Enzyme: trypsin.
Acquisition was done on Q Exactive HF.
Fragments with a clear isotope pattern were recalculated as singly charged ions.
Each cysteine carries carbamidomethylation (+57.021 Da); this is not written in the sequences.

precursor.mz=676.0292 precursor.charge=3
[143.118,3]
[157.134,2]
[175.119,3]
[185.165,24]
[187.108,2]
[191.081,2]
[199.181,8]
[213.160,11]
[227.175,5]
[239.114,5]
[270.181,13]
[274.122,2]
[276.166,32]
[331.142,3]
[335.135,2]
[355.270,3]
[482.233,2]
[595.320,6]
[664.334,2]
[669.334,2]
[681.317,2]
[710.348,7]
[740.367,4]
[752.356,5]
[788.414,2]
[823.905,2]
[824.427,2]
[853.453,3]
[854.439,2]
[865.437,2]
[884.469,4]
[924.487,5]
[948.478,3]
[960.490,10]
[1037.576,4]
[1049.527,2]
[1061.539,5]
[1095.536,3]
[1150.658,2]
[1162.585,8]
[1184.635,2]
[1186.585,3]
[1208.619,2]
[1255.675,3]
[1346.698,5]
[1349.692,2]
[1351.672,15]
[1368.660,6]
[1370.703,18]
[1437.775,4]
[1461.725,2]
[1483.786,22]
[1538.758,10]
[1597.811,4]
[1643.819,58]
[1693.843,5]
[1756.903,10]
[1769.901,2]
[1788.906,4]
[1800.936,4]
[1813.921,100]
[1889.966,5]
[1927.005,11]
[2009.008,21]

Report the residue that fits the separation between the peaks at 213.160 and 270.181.
The interval measures 57.021 and matches glycine (G), residue mass 57.021.

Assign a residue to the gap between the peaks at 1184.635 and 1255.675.
That is a gap of 71.040, so it matches alanine (A) (residue mass 71.037).

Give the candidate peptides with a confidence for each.
VLGLCLS[Formyl]AALNRPLEDTR, very likely

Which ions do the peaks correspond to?
175.119 (y1), 185.165 (a2), 213.160 (b2), 270.181 (b3), 274.122 (int. LC), 276.166 (y2), 331.142 (int. GLC), 824.427 (b8-H2O), 1184.635 (y10), 1255.675 (y11), 1370.703 (y12), 1483.786 (y13), 1643.819 (y14), 1756.903 (y15), 1813.921 (y16), 1927.005 (y17)